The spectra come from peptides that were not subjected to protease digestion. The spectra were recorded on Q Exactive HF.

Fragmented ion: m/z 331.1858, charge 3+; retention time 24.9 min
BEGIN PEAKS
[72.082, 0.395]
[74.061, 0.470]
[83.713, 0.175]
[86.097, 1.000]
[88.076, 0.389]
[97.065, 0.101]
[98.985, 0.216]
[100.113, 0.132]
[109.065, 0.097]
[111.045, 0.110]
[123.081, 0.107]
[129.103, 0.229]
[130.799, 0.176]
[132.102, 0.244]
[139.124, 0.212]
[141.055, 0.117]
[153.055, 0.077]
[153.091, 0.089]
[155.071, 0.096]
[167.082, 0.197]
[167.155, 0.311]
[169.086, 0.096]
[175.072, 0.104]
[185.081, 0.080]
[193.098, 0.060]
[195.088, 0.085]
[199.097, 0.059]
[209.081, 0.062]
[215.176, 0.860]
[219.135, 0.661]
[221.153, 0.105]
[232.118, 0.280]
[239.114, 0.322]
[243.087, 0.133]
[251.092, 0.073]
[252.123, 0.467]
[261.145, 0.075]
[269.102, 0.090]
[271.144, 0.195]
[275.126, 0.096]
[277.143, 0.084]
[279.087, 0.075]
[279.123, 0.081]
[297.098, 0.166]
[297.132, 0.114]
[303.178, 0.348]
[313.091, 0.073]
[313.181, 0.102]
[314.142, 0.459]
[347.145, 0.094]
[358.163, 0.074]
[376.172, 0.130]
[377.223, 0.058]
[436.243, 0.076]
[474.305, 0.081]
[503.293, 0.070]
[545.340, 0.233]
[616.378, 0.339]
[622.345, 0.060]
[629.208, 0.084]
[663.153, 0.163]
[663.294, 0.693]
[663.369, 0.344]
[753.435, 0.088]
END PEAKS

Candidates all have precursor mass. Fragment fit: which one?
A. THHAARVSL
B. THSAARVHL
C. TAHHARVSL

Answer: A

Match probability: 98%
Peak assignments:
86.097	imm L/I
219.135	y2
74.061	a1
72.082	imm V
616.378	y6
239.114	b2
132.102	y1
545.340	y5
376.172	b3
753.435	y7
474.305	y4
436.243	internal-HAAR
358.163	b3-H2O
377.223	y7++